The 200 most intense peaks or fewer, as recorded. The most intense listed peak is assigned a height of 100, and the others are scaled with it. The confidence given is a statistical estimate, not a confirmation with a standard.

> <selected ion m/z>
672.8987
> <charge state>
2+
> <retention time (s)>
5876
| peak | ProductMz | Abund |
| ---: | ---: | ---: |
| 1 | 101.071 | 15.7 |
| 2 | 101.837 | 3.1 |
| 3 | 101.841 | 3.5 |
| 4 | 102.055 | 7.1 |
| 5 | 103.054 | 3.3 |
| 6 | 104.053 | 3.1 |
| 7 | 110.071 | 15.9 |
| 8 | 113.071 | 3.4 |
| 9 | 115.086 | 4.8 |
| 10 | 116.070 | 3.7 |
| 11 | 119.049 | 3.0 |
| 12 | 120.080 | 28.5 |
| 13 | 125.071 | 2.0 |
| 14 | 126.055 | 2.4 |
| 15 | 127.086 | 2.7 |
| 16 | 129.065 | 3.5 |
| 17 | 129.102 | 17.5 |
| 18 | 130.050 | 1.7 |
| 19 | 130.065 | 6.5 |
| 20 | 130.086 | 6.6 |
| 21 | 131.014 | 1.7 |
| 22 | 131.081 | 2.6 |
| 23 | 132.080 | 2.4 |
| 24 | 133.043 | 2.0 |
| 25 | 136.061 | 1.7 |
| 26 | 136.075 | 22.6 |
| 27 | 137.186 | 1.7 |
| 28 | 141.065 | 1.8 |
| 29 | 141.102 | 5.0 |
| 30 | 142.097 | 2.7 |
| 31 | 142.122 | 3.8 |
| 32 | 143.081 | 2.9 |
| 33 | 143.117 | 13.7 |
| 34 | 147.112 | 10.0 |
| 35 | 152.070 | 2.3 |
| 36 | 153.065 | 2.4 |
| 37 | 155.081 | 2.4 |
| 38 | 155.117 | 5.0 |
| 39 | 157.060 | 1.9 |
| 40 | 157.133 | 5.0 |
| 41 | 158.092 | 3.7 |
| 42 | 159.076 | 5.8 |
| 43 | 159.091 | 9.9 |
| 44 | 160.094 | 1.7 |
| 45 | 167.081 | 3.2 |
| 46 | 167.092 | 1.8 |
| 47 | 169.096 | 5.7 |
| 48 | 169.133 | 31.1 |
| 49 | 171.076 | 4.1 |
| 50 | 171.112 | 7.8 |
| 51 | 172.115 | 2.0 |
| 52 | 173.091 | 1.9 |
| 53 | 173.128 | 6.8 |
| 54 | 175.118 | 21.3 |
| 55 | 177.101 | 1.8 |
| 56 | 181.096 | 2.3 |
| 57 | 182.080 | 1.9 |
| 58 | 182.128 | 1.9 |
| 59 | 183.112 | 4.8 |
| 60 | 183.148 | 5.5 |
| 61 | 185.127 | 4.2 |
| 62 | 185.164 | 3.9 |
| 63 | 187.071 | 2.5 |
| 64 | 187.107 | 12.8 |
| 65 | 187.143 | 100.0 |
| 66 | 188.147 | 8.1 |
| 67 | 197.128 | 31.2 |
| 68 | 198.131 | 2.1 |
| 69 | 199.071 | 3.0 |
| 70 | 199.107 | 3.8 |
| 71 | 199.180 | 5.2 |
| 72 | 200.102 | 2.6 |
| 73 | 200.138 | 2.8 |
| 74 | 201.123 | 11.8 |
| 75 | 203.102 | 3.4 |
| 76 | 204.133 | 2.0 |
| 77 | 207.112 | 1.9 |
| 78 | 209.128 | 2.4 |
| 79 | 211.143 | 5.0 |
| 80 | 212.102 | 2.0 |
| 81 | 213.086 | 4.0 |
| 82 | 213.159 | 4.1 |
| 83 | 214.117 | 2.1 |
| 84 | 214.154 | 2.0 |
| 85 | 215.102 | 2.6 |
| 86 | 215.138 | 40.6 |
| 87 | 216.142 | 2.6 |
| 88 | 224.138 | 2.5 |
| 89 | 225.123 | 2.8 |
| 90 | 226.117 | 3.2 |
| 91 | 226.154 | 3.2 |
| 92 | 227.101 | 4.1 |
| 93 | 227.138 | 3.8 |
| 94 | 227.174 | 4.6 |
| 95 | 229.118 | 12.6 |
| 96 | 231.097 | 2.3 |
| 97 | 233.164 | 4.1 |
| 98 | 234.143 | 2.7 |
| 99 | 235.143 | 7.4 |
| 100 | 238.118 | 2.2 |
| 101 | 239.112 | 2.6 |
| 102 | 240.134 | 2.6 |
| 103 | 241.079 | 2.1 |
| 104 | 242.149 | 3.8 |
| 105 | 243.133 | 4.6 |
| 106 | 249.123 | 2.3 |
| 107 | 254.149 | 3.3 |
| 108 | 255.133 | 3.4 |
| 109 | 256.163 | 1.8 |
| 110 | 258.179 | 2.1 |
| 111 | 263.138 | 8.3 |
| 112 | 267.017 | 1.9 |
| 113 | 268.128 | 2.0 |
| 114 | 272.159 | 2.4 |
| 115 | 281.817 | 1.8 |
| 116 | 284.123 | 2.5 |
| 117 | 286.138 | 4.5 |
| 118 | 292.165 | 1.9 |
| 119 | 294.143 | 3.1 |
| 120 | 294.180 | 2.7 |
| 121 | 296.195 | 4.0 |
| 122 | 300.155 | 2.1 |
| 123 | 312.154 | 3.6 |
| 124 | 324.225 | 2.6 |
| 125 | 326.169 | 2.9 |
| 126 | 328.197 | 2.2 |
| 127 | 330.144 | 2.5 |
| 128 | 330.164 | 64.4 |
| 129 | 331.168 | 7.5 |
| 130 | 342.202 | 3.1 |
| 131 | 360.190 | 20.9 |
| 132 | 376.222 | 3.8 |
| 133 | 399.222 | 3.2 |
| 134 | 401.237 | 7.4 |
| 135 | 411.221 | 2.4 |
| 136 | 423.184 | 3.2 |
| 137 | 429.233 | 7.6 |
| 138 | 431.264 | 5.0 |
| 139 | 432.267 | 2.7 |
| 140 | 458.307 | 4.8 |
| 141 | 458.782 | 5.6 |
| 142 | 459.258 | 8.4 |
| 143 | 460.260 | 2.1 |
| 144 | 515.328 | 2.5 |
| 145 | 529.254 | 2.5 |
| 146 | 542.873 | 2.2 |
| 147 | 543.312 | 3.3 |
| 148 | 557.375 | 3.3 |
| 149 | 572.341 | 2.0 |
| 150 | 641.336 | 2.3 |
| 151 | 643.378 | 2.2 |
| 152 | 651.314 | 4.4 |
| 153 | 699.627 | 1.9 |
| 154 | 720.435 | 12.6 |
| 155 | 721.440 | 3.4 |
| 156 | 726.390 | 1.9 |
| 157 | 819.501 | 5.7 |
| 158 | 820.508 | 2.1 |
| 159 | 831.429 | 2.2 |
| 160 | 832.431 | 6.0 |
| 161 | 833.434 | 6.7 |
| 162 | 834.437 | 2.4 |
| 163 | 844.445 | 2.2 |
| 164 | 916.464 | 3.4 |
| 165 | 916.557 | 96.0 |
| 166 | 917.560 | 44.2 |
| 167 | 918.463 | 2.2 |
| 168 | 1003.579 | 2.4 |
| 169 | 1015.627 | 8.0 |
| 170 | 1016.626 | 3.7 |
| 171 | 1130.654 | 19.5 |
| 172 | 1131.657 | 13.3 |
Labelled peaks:
- imm Y, 136.075
- internal-AV-CO, 143.117
- internal-LA-CO, 157.133
- y1-NH3, 158.092
- internal-AV, 171.112
- internal-AV iso1, 172.115
- y1, 175.118
- internal-LA, 185.127
- internal-VL-CO, 185.164
- internal-DV-CO, 187.107
- a2, 187.143
- a2 iso1, 188.147
- b2-H2O, 197.128
- b2-H2O iso1, 198.131
- internal-LD-CO, 201.123
- internal-VL, 213.159
- internal-DV, 215.102
- b2, 215.138
- b2 iso1, 216.142
- internal-LD, 229.118
- internal-VY-CO, 235.143
- internal-VY, 263.138
- internal-VPV, 296.195
- b3-H2O, 312.154
- y3-NH3, 328.197
- b3, 330.164
- b3 iso1, 331.168
- internal-PVY, 360.190
- internal-YVL, 376.222
- a4, 401.237
- b4-H2O, 411.221
- b4, 429.233
- y4, 458.307
- y8++, 458.782
- internal-VPVY, 459.258
- internal-VPVY iso1, 460.260
- y5, 557.375
- internal-PVYVL, 572.341
- internal-PVYVLA, 643.378
- y6, 720.435
- y6 iso1, 721.440
- y7, 819.501
- y7 iso1, 820.508
- y8, 916.557
- y8 iso1, 917.560
- y9, 1015.627
- y9 iso1, 1016.626
- y10, 1130.654
- y10 iso1, 1131.657
Sequences that fit:
* TLDVPVYVLAVR [confident, 99%]
Mods: none
Formula: C63H105N15O17
Calculated monoisotopic mass: 1343.7813 Da
Bonds covered: 8 of 11
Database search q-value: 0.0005
Protein: Coatomer subunit alpha (bma-copa-1, A0A0H5S3R0)
Location: 572-583

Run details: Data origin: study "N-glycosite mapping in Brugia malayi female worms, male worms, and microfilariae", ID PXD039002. The sample analysed here came from Brugia malayi. Recorded for this sample: material: microfilariae; time: microfilariae; treatment: PNGase F deglycosylation in 18O water; extract: total tryptic peptides (no enrichment). The proteins underwent trypsin digestion. The fragmentation method was HCD, and the measurements were made on Q Exactive.